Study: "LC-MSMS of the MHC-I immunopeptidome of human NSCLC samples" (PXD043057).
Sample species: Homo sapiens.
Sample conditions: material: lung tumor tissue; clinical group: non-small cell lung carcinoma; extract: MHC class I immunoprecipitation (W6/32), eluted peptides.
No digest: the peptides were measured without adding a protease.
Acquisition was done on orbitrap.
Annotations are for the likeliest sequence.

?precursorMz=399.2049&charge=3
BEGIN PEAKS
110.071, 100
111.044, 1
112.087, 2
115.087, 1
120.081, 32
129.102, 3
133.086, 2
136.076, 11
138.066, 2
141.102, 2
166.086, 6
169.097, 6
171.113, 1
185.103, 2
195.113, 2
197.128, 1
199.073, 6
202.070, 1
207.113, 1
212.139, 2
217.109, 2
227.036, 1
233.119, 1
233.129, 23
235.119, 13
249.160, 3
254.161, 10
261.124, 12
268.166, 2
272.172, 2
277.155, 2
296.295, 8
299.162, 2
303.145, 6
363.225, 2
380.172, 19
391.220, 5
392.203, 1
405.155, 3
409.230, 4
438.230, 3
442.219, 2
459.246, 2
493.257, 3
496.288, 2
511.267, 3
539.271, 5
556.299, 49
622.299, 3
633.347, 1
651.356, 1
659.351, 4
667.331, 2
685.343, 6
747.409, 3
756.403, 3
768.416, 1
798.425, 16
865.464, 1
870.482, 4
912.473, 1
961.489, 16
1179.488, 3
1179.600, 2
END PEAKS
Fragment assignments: 110.07 is H immonium, 112.09 is R-NH3 immonium, 120.08 is F immonium, 136.08 is Y immonium, 166.09 is y1, 217.11 is b2-H2O, 233.13 is int PY-CO, 235.12 is b2, 249.16 is int YL-CO, 254.16 is int PR, 261.12 is int PY, 277.16 is int YL, 303.15 is y2, 380.17 is b3-H2O, 391.22 is int PRH, 438.23 is b7-H2O++, 442.22 is y3-NH3, 459.25 is y3, 493.26 is b4-H2O, 496.29 is int LEPR, 511.27 is b4, 539.27 is y4-NH3, 556.30 is y4, 622.30 is b5-H2O, 667.33 is y5-H2O, 685.34 is y5, 756.40 is int PYLEPR, 798.43 is y6, 961.49 is y7
Proposed sequence: HPYLEPRHF (prob. 0.99)
Modifications: none | Molecular formula: C57H78N16O13 | Precursor error: -0.5 ppm | Bond coverage: 7 of 8 | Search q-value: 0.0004 | Protein's organism: Homo sapiens | Precursor neutral mass: 1194.593 Da